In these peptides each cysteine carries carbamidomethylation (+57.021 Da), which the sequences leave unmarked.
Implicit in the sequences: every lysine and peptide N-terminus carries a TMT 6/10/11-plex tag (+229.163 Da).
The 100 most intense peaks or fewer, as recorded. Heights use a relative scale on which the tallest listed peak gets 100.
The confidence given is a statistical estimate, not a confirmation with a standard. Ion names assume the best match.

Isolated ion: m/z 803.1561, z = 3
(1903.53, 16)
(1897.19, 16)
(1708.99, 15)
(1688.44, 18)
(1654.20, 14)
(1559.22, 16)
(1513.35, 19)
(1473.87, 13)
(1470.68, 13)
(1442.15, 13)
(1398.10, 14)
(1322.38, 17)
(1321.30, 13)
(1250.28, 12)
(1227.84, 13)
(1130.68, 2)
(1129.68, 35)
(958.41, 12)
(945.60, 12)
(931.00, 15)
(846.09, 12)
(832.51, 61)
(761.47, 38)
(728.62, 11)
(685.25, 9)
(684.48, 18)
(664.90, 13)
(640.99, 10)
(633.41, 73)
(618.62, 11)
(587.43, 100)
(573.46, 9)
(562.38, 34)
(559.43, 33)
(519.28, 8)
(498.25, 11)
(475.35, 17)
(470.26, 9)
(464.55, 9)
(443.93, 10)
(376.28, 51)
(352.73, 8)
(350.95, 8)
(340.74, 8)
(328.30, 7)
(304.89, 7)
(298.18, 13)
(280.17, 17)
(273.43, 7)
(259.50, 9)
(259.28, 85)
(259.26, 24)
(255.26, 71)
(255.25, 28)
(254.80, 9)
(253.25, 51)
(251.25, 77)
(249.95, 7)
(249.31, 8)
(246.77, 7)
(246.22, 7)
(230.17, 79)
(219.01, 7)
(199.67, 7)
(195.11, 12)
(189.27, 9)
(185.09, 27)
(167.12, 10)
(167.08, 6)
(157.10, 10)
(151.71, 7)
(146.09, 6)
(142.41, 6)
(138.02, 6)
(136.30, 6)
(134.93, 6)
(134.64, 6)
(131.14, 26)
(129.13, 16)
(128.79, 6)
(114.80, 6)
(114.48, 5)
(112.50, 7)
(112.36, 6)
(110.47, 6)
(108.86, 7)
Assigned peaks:
| m/z | ion |
|---|---|
| 376.28 | y1 |
| 475.35 | y2 |
| 562.38 | y3 |
| 633.41 | y4 |
| 761.47 | y5 |
| 832.51 | y6 |
| 945.60 | y7 |
| 1129.68 | y9 |
| 587.43 | b1 |
| 684.48 | b2 |
| 559.43 | a1 |
| 280.17 | int(PSL-H2O) |
| 298.18 | int(PSL) |
| 498.25 | int(PPTTT) |
| 230.17 | tag ion |
| 129.13 | reporter |
| 131.14 | reporter |
| 1130.68 | y9 isotope |
Candidates:
1. KPPPPTTTPSLAQASVK, confident, 99%
Explained intensity: 40%; Protein: CD2-associated protein (MGAL_10B038429, A0A8B6DVJ3); Position in protein: 1226-1242; Species: Mytilus galloprovincialis; Observed mass: 2406.446 Da; Residues whose order the peaks leave open: P3-T8, P9-S10

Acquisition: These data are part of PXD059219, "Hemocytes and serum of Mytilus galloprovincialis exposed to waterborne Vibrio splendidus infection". Sample origin: Mytilus galloprovincialis. Sample details: run type: fraction series; material: hemocytes; tmt mix: 5 control and 5 Vibrio splendidus infected pools; fraction: high pH fraction 8. Digestion protease: trypsin. The data come from LTQ Orbitrap Elite.